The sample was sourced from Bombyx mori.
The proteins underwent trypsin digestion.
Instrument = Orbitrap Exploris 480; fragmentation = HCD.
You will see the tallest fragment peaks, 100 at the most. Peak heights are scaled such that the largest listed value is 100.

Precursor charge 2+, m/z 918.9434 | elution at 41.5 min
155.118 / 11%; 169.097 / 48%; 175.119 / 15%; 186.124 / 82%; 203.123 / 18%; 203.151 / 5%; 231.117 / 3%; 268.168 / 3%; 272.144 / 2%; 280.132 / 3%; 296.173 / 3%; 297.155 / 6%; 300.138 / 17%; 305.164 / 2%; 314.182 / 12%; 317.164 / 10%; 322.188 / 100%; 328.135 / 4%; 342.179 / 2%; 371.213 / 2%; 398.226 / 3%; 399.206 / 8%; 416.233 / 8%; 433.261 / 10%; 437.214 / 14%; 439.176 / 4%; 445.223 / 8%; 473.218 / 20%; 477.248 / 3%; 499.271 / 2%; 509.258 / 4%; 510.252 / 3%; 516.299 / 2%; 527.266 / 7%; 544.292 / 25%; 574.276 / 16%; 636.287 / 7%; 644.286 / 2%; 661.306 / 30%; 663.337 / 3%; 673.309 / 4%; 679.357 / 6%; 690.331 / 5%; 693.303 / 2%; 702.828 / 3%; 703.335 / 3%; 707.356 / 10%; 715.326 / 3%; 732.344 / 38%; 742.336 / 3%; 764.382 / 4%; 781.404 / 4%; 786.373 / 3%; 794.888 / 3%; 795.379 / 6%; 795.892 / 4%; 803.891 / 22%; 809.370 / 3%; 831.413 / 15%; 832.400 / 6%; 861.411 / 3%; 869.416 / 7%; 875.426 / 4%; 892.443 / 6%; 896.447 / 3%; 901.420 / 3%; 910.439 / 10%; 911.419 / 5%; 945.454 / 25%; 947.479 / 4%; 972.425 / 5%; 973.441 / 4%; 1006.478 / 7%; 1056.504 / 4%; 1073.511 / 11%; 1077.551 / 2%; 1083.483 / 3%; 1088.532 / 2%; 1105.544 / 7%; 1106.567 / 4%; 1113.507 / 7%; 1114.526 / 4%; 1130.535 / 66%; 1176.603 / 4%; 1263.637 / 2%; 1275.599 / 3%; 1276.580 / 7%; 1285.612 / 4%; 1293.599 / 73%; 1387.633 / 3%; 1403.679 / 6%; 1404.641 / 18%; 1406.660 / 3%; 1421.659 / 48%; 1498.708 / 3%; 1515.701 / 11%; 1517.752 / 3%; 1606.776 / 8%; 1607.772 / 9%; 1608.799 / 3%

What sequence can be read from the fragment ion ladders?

Precursor (2+) at m/z 918.9434: neutral mass 1835.872 Da.

y series read C-terminus first; origin at water plus a proton (19.018):
y1 175.119: +156.101 = R
y2 322.188: +147.069 = F
y3 437.214: +115.026 = D
y4 574.276: +137.062 = H
y5 661.306: +87.030 = S
y6 732.344: +71.038 = A
y7 831.413: +99.069 = V
y8 945.454: +114.041 = N
y9 1073.511: +128.057 = Q
y10 1130.535: +57.024 = G
y11 1293.599: +163.064 = Y
y12 1421.659: +128.060 = Q
y13 1606.776: +185.117 = K(+57.02)
From the end of the y ladder to the whole peptide (MH+): 230.10 = maybe E + T, or M + V; order not shown

The b series goes from the N-terminus, and its starting value is a proton (1.007):
b2 231.117: +230.110 = maybe E + T, or M + V; order not shown
b3 416.233: +185.116 = K(+57.02)
b4 544.292: +128.059 = Q
b5 707.356: +163.064 = Y
b6 764.382: +57.026 = G
b7 892.443: +128.061 = Q
b8 1006.478: +114.035 = N
b9 1105.544: +99.066 = V
b 1515.701: +410.157 = a gap, not read here
Delta (MH+ - H2O - last b): 303.17 = maybe F + R; order not shown

Reading, N- to C-terminus: (230.110 Da)K(cam)QYGQNVASHDFR (unresolved stretches are given as masses).

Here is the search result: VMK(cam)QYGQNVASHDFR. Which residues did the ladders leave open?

Gap 230.110 -> VM (230.109)
Total: 1835.874 Da calculated, 1835.872 Da from the precursor.

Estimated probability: 0.90
Peak assignments:
| m/z | ion |
|---|---|
| 175.119 | y1 |
| 322.188 | y2 |
| 437.214 | y3 |
| 574.276 | y4 |
| 661.306 | y5 |
| 732.344 | y6 |
| 831.413 | y7 |
| 945.454 | y8 |
| 1073.511 | y9 |
| 1130.535 | y10 |
| 1293.599 | y11 |
| 1421.659 | y12 |
| 1606.776 | y13 |
| 803.891 | y13²⁺ |
| 869.416 | y14²⁺ |
| 231.117 | b2 |
| 416.233 | b3 |
| 544.292 | b4 |
| 707.356 | b5 |
| 764.382 | b6 |
| 892.443 | b7 |
| 1006.478 | b8 |
| 1105.544 | b9 |
| 1515.701 | b13 |
| 305.164 | y2-NH3 |
| 644.286 | y5-NH3 |
| 1113.507 | y10-NH3 |
| 1275.599 | y11-H2O |
| 1276.580 | y11-NH3 |
| 1404.641 | y12-NH3 |
| 794.888 | y13-H2O²⁺ |
| 795.379 | y13-NH3²⁺ |
| 398.226 | b3-H2O |
| 399.206 | b3-NH3 |
| 527.266 | b4-NH3 |
| 690.331 | b5-NH3 |
| 203.123 | a2 |
| 516.299 | a4 |
| 679.357 | a5 |
| 1077.551 | a9 |
| 910.439 | prec-NH3²⁺ |
| 314.182 | internal K(cam)Q |
| 317.164 | internal MK(cam) |
| 342.179 | internal QNV |
| 445.223 | internal MK(cam)Q |
| 477.248 | internal K(cam)QY |
| 1607.772 | y13 isotope |